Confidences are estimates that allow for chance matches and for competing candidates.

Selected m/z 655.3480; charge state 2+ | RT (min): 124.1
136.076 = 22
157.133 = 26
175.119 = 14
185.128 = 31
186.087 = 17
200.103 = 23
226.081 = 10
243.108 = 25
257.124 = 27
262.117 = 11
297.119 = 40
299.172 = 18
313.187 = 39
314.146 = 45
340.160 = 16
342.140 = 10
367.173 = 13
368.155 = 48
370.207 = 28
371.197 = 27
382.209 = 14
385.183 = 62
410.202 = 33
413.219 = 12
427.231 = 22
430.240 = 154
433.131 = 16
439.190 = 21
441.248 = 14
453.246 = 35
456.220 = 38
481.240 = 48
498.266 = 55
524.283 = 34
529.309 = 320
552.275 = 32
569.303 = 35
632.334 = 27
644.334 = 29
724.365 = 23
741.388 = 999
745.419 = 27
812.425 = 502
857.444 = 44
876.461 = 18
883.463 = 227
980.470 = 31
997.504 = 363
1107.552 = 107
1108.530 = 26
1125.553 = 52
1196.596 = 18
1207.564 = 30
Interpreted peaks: y1 (175.12), y4 (430.24), y5 (529.31), y6 (644.33), y7 (741.39), y7++ (371.20), y8 (812.43), y9 (883.46), y10 (997.50), y11 (1125.55), y12 (1196.60), b2 (185.13), b3 (313.19), b4 (427.23), b5 (498.27), b6 (569.30), y7-NH3 (724.37), y10-NH3 (980.47), y11-H2O (1107.55), y11-NH3 (1108.53), b4-NH3 (410.20), b5-NH3 (481.24), b6-NH3 (552.28), a2 (157.13), int. NA (186.09), int. AQ (200.10), int. QN (243.11), int. NAA (257.12), int. AQN (314.15), int. AQNA (385.18)
Best candidate: IAQNAAPDVPASR (0.99)
Error: +2.2 ppm; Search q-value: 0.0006; Neutral mass: 1308.681 Da

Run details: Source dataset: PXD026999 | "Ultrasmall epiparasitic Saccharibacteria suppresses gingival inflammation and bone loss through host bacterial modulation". The sample under study is from Schaalia odontolytica. Sample conditions: material: cell wall; medium: brain heart infusion (BHI) broth; time: 24 h growth; extract: mutanolysin-released cell wall proteins. Protease used: trypsin. Measured on Orbitrap Fusion.